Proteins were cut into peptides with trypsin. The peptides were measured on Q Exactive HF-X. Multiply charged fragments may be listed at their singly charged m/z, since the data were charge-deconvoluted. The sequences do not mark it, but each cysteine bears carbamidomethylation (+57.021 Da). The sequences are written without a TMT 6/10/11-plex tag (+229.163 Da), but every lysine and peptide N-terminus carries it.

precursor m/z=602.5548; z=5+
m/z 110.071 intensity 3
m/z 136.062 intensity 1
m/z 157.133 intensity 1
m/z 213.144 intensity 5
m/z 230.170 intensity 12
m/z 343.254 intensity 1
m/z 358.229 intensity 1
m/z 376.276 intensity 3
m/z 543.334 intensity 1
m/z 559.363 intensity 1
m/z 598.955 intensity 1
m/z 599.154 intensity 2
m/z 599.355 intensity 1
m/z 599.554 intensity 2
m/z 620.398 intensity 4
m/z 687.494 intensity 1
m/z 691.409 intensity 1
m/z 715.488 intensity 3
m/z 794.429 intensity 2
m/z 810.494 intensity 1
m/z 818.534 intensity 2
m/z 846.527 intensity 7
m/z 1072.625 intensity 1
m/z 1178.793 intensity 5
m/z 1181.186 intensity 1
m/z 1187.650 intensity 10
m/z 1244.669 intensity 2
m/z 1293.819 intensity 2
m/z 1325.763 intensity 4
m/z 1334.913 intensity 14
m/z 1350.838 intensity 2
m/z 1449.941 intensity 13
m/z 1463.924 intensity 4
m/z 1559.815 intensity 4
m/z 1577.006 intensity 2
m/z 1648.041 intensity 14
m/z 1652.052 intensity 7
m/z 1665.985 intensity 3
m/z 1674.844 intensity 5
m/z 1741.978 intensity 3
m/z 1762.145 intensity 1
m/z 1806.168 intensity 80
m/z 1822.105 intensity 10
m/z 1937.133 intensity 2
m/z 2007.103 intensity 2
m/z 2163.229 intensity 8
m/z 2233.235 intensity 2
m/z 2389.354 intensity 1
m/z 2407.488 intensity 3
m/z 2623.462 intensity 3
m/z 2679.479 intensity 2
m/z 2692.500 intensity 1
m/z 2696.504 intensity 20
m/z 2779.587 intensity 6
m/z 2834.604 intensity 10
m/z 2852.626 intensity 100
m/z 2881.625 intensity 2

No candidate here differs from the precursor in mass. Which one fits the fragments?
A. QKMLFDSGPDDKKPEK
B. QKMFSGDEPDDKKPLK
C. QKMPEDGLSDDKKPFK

C: QKMPEDGLSDDKKPFK.

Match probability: 0.99
Assigned peaks: intact tag at 230.170, b1 at 358.229, y1 at 376.276, parent-H2O^5 at 598.955, parent-NH3^5 at 599.154, parent-NH3^5 isotope at 599.355, parent-NH3^5 2nd isotope at 599.554, y3 at 620.398, a2 at 687.494, b2 at 715.488, a3 at 818.534, b3 at 846.527, b5 at 1072.625, b6 at 1187.650, b7 at 1244.669, y5 at 1334.913, y6 at 1449.941, b10 at 1559.815, b11 at 1674.844, y10 at 1822.105, y11 at 1937.133, y13 at 2163.229, b13 at 2389.354